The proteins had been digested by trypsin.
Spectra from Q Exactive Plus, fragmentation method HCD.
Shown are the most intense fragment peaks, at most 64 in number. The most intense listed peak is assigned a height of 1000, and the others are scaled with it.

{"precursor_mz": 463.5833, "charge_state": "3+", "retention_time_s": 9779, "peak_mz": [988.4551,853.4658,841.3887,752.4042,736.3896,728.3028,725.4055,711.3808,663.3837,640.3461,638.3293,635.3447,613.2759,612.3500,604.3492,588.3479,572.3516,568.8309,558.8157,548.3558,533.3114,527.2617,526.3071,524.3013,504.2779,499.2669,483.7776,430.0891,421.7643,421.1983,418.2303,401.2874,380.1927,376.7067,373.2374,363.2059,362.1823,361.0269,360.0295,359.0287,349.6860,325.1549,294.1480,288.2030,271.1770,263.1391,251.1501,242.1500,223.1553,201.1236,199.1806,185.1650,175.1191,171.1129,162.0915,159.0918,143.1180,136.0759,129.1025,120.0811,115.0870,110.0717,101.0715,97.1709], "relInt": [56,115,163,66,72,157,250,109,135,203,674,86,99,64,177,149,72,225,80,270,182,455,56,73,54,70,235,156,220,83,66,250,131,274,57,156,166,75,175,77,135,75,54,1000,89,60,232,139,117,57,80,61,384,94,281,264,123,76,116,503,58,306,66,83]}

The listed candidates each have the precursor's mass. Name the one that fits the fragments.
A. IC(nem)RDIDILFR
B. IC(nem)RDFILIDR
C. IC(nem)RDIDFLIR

Answer: C
Matched b and y ion counts: 8 for A, 4 for B and 11 for C.

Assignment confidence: 0.99
Assignments: {"y1": 175.1191, "y2": 288.2030, "y3": 401.2874, "y4": 548.3558, "y5": 663.3837, "y8++": 524.3013, "y9++": 638.3293, "b4": 613.2759, "b6": 841.3887, "b6++": 421.1983, "b7": 988.4551, "y2-NH3": 271.1770, "imm(F)": 120.0811}
Probable second peptide in the scan: HLEFLAAVLQHGKDLR, charge 4, m/z 462.51; its peaks: b2 251.1501, b3 380.1927, b4 527.2617, y5 588.3479, b5 640.3461, b6 711.3808, y6 725.4055, y7 853.4658